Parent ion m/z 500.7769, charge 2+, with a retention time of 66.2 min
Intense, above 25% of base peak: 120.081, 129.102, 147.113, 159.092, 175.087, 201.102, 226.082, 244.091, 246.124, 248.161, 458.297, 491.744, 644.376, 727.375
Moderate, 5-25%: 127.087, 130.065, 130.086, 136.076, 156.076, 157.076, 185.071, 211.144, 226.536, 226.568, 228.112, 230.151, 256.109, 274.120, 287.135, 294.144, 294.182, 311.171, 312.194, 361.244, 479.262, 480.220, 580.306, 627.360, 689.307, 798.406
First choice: ENIWPLTK
Estimated probability: 99%
PTMs: none
Formula: C47H73N11O13
Theoretical neutral mass: 999.5389 Da
Bond coverage: 6 of 7
Neutral mass: 999.539 Da
Termini: one end was not made by the enzyme
Peaks accounted for:
129.102	y1-18
130.086	y1-17
147.113	y1
159.092	imm. W
226.082	b2-18
230.151	y2-18
244.091	b2
248.161	y2
294.182	internal PLT-18
312.194	internal PLT
361.244	y3
458.297	y4
644.376	y5

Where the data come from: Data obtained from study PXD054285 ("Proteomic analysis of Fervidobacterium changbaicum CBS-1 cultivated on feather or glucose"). This one is from Fervidobacterium changbaicum. Recorded for this sample: strain: CBS-1; genome: CP026721. The digesting enzyme was trypsin. The measurements were made on Orbitrap Exploris 480.